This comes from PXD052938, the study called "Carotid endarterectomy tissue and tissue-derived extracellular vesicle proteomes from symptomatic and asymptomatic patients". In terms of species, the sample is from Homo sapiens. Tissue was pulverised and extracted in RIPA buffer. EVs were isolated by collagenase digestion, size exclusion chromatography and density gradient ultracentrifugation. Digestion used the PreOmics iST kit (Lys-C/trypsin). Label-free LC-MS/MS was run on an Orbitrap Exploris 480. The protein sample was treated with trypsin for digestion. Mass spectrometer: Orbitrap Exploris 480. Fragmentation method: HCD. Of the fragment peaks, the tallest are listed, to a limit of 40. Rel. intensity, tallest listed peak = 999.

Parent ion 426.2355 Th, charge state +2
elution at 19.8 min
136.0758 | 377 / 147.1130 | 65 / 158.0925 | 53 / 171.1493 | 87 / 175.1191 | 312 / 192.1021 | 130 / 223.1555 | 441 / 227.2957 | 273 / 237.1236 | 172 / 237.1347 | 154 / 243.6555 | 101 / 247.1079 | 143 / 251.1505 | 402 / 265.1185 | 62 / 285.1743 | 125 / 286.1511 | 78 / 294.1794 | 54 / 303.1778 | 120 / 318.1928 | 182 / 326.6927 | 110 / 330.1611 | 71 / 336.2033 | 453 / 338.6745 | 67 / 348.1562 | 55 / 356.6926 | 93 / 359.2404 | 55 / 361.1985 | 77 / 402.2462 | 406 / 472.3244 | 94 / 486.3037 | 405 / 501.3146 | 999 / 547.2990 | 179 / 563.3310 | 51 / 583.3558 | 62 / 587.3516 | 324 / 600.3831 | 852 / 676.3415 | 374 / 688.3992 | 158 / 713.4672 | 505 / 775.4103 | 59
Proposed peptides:
- YTTPLTR [firm]
Modifications: none; Monoisotopic mass: 850.4549 Da; Cleavages seen: 4 of 6; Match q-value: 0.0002; Protein: Amine oxidase [copper-containing] 3 (AOC3, Q16853); Protein's organism: Homo sapiens; Precursor neutral mass: 850.456 Da
Ion assignments: 486.3037 [y4], 136.0758 [imm Y], 587.3516 [y5], 175.1191 [y1], 237.1236 [a2], 688.3992 [y6], 247.1079 [b2-H2O], 285.1743 [y5-H2O++], 243.6555 [y4++], 265.1185 [b2], 348.1562 [b3-H2O], 294.1794 [y5++], 158.0925 [y1-NH3]
Probably co-isolated: HVVPNEVVVQR, 3+, precursor 425.91. Ions: 237.1347 [b2], 303.1778 [y2], 336.2033 [b3], 402.2462 [y3], 501.3146 [y4], 547.2990 [b5], 600.3831 [y5], 676.3415 [b6], 775.4103 [b7]